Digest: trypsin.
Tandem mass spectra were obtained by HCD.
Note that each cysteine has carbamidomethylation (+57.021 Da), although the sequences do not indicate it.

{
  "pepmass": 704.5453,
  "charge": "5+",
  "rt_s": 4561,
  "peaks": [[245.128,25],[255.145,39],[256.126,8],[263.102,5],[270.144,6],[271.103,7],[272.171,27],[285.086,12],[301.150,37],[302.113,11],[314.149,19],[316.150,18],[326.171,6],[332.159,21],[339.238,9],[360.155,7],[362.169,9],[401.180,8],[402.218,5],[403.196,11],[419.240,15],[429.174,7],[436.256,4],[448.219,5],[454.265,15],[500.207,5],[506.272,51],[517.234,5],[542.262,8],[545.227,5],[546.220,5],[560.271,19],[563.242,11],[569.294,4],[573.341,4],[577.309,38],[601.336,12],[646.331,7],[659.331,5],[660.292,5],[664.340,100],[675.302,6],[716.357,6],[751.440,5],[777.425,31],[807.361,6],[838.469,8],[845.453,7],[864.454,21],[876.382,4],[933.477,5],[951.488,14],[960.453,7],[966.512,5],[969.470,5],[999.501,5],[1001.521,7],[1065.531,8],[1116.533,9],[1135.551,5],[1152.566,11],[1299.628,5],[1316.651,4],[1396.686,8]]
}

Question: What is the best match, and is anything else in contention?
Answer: SNVFDPFSLDVWDPLKDFPFSNSSLSASFPR (0.99)

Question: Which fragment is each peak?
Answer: y4-NH3 2+ (245.128), y2-NH3 (255.145), internal FD (263.102), y2 (272.171), b3 (301.150), internal WD (302.113), internal PFS-H2O (314.149), internal SLD (316.150), internal DPL (326.171), internal PFS (332.159), internal PLK (339.238), internal FDP (360.155), internal VFD (362.169), internal DVW (401.180), y3-NH3 (402.218), internal ASFP (403.196), y3 (419.240), b4 (448.219), internal DPLK (454.265), y4 (506.272), b5-NH3 (546.220), internal PFSLD (560.271), b5 (563.242), y5 (577.309), internal PLKDF (601.336), y6-H2O (646.331), b6 (660.292), y6 (664.340), y7 (777.425), b7 (807.361), y8 (864.454), b8-H2O (876.382), y9-H2O (933.477), y9 (951.488), y10 (1065.531), y11 (1152.566), y12 (1299.628), y13 (1396.686)

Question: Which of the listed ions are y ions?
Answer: y2, y3, y4, y5, y6, y7, y8, y9, y10, y11, y12 and y13.